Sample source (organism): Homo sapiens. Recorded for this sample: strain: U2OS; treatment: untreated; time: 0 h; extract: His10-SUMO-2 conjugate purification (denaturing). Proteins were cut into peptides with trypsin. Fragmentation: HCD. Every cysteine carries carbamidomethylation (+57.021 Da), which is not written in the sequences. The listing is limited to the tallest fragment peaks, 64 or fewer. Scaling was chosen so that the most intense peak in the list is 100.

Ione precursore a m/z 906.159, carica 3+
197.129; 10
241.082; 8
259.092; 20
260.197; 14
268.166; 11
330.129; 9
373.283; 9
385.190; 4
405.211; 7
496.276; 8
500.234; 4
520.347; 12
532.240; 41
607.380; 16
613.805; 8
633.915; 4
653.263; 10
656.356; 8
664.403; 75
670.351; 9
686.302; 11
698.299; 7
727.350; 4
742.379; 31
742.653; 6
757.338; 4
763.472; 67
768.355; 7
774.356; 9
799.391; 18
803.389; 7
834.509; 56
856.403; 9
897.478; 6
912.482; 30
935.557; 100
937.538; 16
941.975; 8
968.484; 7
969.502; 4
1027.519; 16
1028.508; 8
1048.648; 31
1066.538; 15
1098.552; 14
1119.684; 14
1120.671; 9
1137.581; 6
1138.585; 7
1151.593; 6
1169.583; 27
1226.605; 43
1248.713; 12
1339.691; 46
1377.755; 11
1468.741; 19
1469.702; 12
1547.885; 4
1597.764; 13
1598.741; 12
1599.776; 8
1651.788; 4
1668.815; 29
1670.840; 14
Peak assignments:
241.082,internal-EE-H2O
259.092,internal-EE
260.197,y2+
268.166,internal-PLG
330.129,internal-EEA
373.283,y3+
385.190,b3-H2O+
405.211,internal-GSFI
496.276,internal-PLGLD
520.347,y4+
532.240,b4+
607.380,y5+
613.805,b12++
664.403,y6+
670.351,b13++
742.379,b6+
763.472,y7+
799.391,b7+
834.509,y8+
912.482,b8+
935.557,y9+
941.975,b18++
968.484,b19-H2O++
1027.519,b9+
1048.648,y10+
1098.552,b10+
1119.684,y11+
1151.593,b11-H2O+
1169.583,b11+
1226.605,b12+
1248.713,y12+
1339.691,b13+
1377.755,y13+
1468.741,b14+
1547.885,y15+
1597.764,b15+
1651.788,b16-NH3+
1668.815,b16+
Peptide call: (pyro)-QKYEPLGLDAAGIEEAITAVGSFILK 90%
Chemical formula: C125H198N28O39
Bond coverage: 20 of 25
Protein match: Anaphase-promoting complex subunit 4 (ANAPC4, Q9UJX5)
Protein's organism: Homo sapiens
Order not fixed by the main ion series: Q1-E4, P5-L6, L25-K26